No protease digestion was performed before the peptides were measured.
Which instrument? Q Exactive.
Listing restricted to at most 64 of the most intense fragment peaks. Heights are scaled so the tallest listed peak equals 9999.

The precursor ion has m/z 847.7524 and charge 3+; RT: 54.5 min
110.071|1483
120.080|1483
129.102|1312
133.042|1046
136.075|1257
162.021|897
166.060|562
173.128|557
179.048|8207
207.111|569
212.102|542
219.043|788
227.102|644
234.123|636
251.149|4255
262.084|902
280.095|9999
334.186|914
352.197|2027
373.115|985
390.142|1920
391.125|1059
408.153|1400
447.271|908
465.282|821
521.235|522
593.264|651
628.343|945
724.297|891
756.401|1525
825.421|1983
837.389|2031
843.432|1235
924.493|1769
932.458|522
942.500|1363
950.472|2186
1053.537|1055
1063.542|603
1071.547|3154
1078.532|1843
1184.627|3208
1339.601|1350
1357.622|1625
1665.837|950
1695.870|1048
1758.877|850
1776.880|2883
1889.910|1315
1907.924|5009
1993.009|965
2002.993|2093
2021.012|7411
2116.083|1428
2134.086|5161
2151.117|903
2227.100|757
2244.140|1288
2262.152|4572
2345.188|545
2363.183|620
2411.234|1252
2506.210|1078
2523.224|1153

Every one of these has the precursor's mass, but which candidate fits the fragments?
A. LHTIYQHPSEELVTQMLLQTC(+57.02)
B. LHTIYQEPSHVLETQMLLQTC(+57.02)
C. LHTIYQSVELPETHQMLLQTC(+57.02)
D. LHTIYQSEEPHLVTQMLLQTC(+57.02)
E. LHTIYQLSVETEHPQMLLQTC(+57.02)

Answer: C
The counts of b and y ions that match are 15 for A, 15 for B, 20 for C, 16 for D and 17 for E.

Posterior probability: 99%
Fragment ions: 280.10 -> y2 | 179.05 -> y1 | 2021.01 -> b17 | 2134.09 -> b18 | 1907.92 -> b16 | 2262.15 -> b19 | 251.15 -> b2 | 1184.63 -> b10 | 1071.55 -> b9 | 1776.88 -> b15 | 2002.99 -> b17-H2O | 352.20 -> b3 | 825.42 -> b7-H2O | 390.14 -> y3-H2O | 924.49 -> b8-H2O | 1357.62 -> y11 | 756.40 -> b6 | 110.07 -> immonium H | 2116.08 -> b18-H2O | 408.15 -> y3 | 942.50 -> b8 | 1339.60 -> y11-H2O | 1889.91 -> b16-H2O | 2244.14 -> b19-H2O | 136.08 -> immonium Y | 843.43 -> b7 | 391.13 -> y3-NH3 | 1053.54 -> b9-H2O | 133.04 -> immonium C(cam) | 1993.01 -> a17 | 628.34 -> b5 | 334.19 -> b3-H2O | 447.27 -> b4-H2O | 262.08 -> y2-H2O | 1758.88 -> b15-H2O | 465.28 -> b4 | 593.26 -> PETHQ internal | 227.10 -> PE internal | 2363.18 -> b20 | 2345.19 -> b20-H2O | 521.24 -> y4